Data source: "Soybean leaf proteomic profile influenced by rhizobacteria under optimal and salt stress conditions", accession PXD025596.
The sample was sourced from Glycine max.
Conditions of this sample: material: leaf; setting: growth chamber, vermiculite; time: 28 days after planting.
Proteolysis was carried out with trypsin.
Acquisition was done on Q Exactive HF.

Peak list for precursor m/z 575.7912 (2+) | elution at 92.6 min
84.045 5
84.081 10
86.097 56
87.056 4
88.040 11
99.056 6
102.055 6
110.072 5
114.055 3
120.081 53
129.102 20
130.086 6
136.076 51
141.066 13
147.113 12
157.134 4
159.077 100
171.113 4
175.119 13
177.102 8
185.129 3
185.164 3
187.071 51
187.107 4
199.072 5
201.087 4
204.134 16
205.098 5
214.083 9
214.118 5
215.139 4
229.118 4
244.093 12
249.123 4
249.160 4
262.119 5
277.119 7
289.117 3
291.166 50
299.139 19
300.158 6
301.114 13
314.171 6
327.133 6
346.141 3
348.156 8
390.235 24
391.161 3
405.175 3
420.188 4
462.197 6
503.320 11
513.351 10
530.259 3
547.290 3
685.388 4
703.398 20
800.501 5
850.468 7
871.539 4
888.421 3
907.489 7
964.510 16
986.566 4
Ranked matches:
  DAGGFEALVSGK - high
Modifications: none | Elemental formula: C50H79N13O18 | Calculated mass: 1149.5666 Da | Precursor error: +1.1 ppm | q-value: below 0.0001
Fragment ions:
84.045 imm E-H2O
84.081 imm K-NH3
86.097 imm L/I
88.040 a1
102.055 imm E
120.081 imm F
129.102 y1-H2O
130.086 y1-NH3
147.113 y1
157.134 internal AL-CO
159.077 a2
177.102 internal GF-CO
185.129 internal AL
187.071 b2
187.107 y2-NH3
201.087 internal EA
204.134 y2
205.098 internal GF
244.093 b3
249.123 internal FE-CO
262.119 internal GGF
277.119 internal FE
291.166 y3
301.114 b4
314.171 internal EAL
348.156 internal FEA
390.235 y4
391.161 internal GGFE
405.175 internal GFEA
503.320 y5
685.388 y7-H2O
703.398 y7
850.468 y8
907.489 y9
964.510 y10